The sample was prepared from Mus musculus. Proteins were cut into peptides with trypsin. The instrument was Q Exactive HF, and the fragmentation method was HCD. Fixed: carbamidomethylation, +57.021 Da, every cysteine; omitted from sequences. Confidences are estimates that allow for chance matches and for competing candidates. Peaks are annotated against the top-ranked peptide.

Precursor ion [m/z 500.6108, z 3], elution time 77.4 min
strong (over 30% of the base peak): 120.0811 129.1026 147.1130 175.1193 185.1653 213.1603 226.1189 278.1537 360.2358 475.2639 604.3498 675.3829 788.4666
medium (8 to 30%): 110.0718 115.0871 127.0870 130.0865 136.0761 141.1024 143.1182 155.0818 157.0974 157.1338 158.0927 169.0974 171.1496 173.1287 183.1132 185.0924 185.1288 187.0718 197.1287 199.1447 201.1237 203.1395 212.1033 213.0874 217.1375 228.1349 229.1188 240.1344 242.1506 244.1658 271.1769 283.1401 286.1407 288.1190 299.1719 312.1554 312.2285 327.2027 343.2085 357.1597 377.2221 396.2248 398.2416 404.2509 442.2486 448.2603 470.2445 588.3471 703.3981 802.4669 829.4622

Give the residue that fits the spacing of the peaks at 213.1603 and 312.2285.
Difference 99.0682, in line with valine (V) (residue mass 99.0684).

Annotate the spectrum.
129.10 is y1-H2O; 130.09 is y1-NH3; 147.11 is y1; 185.17 is a2; 213.16 is b2; 226.12 is internal GPA; 228.13 is internal AGV; 278.15 is y2; 283.14 is internal GPAG; 288.12 is internal TEG; 299.17 is internal AGVA; 312.23 is b3; 327.20 is internal GVAV; 377.22 is y3; 396.22 is internal PAGVA; 448.26 is y4; 604.35 is y6; 675.38 is y7; 829.46 is y9

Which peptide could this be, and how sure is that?
VLVETEGPAGVAVMK - 0.99